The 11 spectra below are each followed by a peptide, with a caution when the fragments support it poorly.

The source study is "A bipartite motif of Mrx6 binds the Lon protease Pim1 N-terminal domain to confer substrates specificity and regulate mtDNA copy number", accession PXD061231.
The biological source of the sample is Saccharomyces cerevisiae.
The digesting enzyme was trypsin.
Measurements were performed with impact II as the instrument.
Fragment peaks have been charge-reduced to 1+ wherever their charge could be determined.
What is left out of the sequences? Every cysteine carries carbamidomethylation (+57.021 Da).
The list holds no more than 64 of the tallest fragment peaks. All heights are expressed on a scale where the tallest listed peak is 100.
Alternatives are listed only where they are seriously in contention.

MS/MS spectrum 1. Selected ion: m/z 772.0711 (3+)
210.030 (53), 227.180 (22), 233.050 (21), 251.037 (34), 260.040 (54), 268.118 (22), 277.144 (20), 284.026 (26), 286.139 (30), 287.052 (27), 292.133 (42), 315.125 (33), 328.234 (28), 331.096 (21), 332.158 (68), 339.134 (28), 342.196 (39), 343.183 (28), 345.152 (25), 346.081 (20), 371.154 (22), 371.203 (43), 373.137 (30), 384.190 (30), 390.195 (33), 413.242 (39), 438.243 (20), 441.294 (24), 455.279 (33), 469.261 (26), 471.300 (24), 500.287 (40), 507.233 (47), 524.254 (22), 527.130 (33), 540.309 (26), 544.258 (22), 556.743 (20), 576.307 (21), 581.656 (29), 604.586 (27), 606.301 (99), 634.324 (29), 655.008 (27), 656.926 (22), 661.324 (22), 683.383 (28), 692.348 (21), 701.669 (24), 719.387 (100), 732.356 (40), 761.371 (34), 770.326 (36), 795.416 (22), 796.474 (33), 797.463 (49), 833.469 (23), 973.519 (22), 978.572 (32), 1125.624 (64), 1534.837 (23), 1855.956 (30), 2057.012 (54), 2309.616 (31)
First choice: LRGLENILSEIENTNDLQSR (0.85)
Mass error: -0.4 ppm
Share of listed intensity explained: 13%
Neutral mass: 2313.191 Da
Residues the ladder does not order: L1-N6, S9-E10, I11-T14, N15-R20
What each peak is: 732.356: y6, 683.383: b6, 342.196: b6 2+, 796.474: b7, 455.279: b8 2+, 1125.624: b10, 978.572: b9-H2O

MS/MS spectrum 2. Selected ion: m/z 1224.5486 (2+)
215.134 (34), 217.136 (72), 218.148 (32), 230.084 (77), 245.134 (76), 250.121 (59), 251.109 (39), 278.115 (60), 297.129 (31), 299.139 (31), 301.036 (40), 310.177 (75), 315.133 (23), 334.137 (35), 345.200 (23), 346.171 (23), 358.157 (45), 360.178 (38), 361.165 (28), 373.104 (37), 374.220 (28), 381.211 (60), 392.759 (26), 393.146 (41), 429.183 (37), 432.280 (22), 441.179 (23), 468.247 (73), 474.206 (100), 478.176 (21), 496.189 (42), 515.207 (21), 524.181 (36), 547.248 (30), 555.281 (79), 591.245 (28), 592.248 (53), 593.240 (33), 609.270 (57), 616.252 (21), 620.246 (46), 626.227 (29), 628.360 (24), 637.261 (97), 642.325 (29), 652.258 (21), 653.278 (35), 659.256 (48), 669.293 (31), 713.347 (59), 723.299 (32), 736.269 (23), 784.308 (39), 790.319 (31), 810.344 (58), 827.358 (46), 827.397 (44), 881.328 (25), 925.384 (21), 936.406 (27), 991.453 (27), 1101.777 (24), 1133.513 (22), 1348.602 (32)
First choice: LMDNYYSTLDELYNASSSAYK (0.90)
Mass error: -0.5 ppm
Share of listed intensity explained: 35%
Neutral mass: 2447.083 Da
Residues the ladder does not order: L1-M2, D3-N4, Y6-Y13, A15-S16, Y20-K21
What each peak is: 310.177: y2, 381.211: y3, 468.247: y4, 555.281: y5, 713.347: y7, 827.397: y8, 245.134: b2, 474.206: b4, 637.261: b5, 620.246: b5-NH3, 217.136: a2, 609.270: a5, 441.179: internal-NYY, 524.181: internal-MDNY

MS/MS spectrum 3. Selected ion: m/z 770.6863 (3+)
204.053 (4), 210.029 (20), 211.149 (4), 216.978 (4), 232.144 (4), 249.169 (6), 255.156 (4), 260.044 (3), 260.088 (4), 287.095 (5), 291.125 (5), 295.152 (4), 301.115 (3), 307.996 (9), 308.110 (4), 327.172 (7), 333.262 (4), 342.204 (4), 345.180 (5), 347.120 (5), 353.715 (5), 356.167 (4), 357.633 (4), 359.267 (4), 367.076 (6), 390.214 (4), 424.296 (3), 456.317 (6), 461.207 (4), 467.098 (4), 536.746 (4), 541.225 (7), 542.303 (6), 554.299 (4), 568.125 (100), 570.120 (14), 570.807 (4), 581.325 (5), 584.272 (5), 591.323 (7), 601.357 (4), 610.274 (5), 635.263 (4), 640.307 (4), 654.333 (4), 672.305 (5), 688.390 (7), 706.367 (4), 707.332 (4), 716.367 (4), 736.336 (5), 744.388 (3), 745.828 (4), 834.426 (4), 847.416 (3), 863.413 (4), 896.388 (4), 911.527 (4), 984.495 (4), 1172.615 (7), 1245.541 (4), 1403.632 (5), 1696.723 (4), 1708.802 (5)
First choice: TDNADILSMEIPVDM(ox)MQSAGR (0.20); alternatively TDNADILSM(ox)EIPVDMMQSAGR (0.20); alternatively TDNADILSMEIPVDMM(ox)QSAGR (0.20)
Same sequence; the site is what is uncertain.
Neutral mass: 2309.037 Da
What each peak is (first sequence): 232.144: y2, 390.214: y4

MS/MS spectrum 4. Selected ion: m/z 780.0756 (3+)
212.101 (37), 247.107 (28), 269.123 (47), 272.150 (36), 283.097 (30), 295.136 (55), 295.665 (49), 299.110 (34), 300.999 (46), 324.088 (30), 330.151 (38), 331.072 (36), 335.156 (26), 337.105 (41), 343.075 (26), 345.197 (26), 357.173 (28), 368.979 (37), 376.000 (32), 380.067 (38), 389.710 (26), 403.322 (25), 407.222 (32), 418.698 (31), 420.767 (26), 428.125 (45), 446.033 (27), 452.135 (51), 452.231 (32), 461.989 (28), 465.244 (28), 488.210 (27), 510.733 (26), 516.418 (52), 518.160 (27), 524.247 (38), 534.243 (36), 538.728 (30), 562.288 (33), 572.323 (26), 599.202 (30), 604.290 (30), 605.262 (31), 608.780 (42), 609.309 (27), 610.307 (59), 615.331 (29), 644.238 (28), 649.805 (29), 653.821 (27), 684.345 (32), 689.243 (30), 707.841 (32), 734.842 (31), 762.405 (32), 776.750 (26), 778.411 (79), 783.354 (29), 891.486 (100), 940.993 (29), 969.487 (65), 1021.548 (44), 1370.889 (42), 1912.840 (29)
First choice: IMDHIYPVYTTILSTLTNSR (0.90)
Mass error: +0.5 ppm
Share of listed intensity explained: 18%
Neutral mass: 2337.205 Da
Residues the ladder does not order: I1-I5, Y6-V8, Y9-I12, S14-T15, L16-R20
What each peak is: 295.665: y5 2+, 778.411: y7, 389.710: y7 2+, 891.486: y8, 610.307: b5, 969.487: b8, 572.323: y5-H2O

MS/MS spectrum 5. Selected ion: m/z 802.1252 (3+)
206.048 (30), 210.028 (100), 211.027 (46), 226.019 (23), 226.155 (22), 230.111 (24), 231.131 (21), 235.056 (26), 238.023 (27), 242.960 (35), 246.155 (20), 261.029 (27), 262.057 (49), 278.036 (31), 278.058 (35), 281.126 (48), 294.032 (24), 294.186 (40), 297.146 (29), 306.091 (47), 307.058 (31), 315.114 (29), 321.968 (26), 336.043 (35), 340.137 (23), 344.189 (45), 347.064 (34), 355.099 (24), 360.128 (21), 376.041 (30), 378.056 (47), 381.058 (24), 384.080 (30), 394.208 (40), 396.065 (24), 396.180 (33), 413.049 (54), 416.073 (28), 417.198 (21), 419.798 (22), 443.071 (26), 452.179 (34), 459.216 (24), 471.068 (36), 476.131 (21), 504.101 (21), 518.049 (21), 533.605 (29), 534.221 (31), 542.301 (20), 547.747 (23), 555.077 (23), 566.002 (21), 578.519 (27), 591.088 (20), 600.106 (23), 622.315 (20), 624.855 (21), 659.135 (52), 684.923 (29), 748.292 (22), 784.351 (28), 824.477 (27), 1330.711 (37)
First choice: no confident match
Neutral mass: 2403.354 Da

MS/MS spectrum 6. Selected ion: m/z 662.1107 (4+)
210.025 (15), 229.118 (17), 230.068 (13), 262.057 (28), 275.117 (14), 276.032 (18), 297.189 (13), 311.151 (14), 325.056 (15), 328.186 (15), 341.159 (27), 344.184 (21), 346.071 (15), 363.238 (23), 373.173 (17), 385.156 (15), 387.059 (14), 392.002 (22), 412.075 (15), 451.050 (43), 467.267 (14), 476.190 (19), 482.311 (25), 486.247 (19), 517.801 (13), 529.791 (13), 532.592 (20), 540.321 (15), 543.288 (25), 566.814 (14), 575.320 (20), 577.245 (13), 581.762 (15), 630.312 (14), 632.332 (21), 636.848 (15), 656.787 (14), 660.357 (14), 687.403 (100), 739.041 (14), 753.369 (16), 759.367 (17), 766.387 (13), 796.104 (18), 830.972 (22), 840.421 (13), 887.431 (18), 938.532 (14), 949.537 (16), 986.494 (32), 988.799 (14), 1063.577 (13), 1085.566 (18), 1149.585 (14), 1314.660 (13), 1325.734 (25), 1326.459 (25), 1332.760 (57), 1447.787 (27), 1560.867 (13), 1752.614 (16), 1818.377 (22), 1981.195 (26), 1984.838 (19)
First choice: SDWIKEGAVVIDVGINYVPDISKK (0.90)
Mass error: +0.9 ppm
Share of listed intensity explained: 28%
Neutral mass: 2644.414 Da
Residues the ladder does not order: S1-E6, G7-A8, V13-I15, Y17-V18, P19-K24
What each peak is: 687.403: y6, 949.537: y8, 1063.577: y9, 1332.760: y12, 1447.787: y13, 1560.867: y14, 759.367: b6, 887.431: b8, 986.494: b9, 1085.566: b10, 543.288: b10 2+, 328.186: internal-VID

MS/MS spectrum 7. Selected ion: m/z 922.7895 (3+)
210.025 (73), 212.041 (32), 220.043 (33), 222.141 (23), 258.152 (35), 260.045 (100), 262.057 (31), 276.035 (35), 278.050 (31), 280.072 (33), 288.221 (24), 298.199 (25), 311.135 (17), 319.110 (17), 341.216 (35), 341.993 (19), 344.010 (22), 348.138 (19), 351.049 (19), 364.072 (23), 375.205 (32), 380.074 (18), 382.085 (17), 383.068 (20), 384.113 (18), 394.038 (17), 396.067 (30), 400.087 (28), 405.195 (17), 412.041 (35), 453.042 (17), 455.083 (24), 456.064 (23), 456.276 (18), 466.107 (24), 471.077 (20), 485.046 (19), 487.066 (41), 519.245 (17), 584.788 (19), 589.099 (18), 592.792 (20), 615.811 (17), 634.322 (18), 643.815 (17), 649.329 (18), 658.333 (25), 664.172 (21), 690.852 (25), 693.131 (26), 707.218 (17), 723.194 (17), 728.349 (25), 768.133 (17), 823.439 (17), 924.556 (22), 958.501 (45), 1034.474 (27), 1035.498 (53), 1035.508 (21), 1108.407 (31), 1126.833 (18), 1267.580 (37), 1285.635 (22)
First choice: ALIMNTKGEEPTLTTMTSVQTNEEK (0.70)
Neutral mass: 2765.347 Da
What each peak is: 405.195: y3, 519.245: y4, 1035.498: y9, 1267.580: y11, 958.501: b9, 592.792: b11 2+, 1285.635: b12, 634.322: b12-H2O 2+, 690.852: b13-H2O 2+

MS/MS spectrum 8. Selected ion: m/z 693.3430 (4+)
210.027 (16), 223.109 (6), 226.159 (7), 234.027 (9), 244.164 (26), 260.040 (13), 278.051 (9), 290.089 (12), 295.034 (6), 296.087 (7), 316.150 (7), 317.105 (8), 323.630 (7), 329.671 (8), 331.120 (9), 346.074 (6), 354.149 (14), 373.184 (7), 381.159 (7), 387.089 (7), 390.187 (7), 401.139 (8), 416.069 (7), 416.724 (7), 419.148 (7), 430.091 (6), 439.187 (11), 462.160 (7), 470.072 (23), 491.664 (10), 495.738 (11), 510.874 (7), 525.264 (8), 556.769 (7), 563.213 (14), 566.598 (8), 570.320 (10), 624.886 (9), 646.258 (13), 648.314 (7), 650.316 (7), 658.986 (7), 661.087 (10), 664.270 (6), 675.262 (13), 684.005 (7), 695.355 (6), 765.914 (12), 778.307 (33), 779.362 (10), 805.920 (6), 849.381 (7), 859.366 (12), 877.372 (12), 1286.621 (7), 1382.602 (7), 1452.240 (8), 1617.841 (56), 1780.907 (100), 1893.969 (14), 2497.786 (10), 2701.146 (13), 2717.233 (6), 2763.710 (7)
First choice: QSDMTTNVLYSGYRPLFINPNDPK (0.90)
Mass error: -0.1 ppm
Share of listed intensity explained: 43%
Neutral mass: 2769.343 Da
Residues the ladder does not order: Q1-D3, G12-D22, P23-K24
What each peak is: 244.164: y2, 765.914: y13 2+, 1617.841: y14, 1780.907: y15, 1893.969: y16, 331.120: b3, 462.160: b4, 563.213: b5, 664.270: b6, 778.307: b7, 877.372: b8, 646.258: b6-H2O, 859.366: b8-H2O, 849.381: a8

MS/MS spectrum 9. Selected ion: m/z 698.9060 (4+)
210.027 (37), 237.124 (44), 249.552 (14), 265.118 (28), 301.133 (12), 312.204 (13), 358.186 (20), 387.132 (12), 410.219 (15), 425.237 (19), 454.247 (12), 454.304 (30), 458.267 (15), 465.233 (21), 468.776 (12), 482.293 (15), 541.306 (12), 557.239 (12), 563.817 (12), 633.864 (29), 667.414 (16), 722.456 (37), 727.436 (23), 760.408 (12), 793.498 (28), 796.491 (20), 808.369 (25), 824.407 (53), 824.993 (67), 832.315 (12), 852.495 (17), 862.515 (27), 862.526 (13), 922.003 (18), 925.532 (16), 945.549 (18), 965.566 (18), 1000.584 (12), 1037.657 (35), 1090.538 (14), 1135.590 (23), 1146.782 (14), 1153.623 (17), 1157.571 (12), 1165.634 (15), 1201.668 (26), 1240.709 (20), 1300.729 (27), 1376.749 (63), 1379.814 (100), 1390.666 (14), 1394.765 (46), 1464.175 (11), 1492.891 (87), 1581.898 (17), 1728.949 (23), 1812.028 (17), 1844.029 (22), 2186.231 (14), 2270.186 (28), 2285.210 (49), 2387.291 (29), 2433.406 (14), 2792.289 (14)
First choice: RILPEIASTYGVLLNDPQLKIPVSR (0.90)
Mass error: -0.4 ppm
Share of listed intensity explained: 35%
Neutral mass: 2791.595 Da
Residues the ladder does not order: R1-I6, S8-T9, N15-D16, P17-I21, P22-R25
What each peak is: 458.267: y4, 1037.657: y9, 633.864: y11 2+, 1379.814: y12, 1492.891: y13, 796.491: y14 2+, 824.993: y15 2+, 1812.028: y16, 722.456: b6, 793.498: b7, 1201.668: b11, 1300.729: b12, 862.515: b8-H2O, 482.293: b9-H2O 2+, 563.817: b10-H2O 2+

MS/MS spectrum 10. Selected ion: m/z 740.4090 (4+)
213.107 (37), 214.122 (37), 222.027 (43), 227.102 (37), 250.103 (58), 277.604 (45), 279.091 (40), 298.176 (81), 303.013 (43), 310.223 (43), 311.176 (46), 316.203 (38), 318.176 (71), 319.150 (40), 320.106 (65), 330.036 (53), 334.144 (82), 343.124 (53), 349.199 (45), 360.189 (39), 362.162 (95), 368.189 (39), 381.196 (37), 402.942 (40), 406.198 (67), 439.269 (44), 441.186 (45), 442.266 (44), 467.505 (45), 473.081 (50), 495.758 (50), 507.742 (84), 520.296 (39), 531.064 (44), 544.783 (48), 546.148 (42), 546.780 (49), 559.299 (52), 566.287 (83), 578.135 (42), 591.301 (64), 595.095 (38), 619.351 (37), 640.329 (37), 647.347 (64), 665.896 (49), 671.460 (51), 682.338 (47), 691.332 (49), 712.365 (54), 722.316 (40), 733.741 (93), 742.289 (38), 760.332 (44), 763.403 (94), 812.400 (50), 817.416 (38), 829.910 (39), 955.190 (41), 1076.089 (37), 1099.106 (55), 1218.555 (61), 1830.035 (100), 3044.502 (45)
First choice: TSYITPVPGGVGPMTVAM(ox)LVSNVLLAAKR (0.55)
Neutral mass: 2957.607 Da
What each peak is: 671.460: y6, 665.896: y12 2+, 1830.035: y17, 1099.106: y22 2+, 566.287: b5, 334.144: b3-H2O

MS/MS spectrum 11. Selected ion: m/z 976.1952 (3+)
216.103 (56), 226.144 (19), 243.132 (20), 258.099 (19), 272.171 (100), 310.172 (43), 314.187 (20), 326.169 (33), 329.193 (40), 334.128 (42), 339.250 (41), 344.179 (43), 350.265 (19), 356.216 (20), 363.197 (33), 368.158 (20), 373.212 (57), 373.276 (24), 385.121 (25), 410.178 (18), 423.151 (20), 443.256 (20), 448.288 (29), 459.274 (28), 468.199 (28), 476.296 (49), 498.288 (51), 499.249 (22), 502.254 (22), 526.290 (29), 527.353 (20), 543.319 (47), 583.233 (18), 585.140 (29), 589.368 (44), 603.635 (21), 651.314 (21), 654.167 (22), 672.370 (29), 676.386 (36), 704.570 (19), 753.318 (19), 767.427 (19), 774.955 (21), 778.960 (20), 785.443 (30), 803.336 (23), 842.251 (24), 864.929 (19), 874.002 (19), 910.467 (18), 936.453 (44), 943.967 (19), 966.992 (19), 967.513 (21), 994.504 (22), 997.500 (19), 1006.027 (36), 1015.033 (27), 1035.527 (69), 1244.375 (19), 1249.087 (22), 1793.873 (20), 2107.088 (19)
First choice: ETLLSQLLPPPALLSNGFVSNQSFTPR (0.60)
Neutral mass: 2925.564 Da
What each peak is: 272.171: y2, 936.453: y8, 1035.527: y9, 1015.033: y19 2+, 344.179: b3, 785.443: b7, 1006.027: y19-H2O 2+, 326.169: b3-H2O, 526.290: b5-H2O, 767.427: b7-H2O, 589.368: internal-PPPALL